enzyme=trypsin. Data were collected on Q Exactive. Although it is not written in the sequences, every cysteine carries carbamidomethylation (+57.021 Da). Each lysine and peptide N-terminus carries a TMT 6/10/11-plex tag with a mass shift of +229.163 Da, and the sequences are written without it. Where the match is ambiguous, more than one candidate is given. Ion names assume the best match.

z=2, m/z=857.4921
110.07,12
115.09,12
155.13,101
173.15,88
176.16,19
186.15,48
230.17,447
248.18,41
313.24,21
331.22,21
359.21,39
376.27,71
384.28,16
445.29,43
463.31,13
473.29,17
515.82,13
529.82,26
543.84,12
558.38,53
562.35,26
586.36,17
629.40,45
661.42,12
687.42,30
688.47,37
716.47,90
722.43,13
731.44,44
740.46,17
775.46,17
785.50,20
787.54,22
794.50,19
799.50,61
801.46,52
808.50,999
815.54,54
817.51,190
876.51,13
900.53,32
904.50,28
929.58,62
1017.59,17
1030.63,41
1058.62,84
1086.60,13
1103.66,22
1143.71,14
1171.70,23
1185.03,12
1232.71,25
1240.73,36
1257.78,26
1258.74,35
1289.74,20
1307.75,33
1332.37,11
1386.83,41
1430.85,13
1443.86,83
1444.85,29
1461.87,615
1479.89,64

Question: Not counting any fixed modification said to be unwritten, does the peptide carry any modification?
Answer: Yes. Present: phosphorylation on S7.

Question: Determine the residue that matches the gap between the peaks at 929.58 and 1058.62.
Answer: The difference is 129.04, which corresponds to glutamate (E), residue mass 129.04.

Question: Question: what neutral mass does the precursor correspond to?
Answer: 1712.970 Da [(m/z − 1.00728) × 2].

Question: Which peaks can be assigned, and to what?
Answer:
y1 +K: 376.27
b1 +E: 359.21
b2 +K: 716.47
b3 +V: 815.54
b4 +N: 929.58
b5 +E: 1058.62
b5 2+: 529.82
b6 +L: 1171.70
b6 2+: 586.36
y2-H3PO4: 445.29
y3-H3PO4: 558.38
y4-H3PO4: 687.42
y5-H3PO4: 801.46
y6-H3PO4: 900.53
y7-H3PO4: 1257.78
y7-H3PO4 2+: 629.40
b7-H3PO4: 1240.73
a1: 331.22
a2: 688.47
a3: 787.54
a5: 1030.63
a6: 1143.71
precursor-H3PO4 2+: 808.50
cleaved tag: 230.17

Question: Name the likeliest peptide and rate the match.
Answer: EKVNELS(ph)K [very strong]

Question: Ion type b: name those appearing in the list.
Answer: b1, b2, b3, b4, b5 and b6.

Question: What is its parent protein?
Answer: Alpha-S1-casein (CSN1S1, P02662, Bos taurus), residues 50 to 57.

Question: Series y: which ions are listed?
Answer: y1.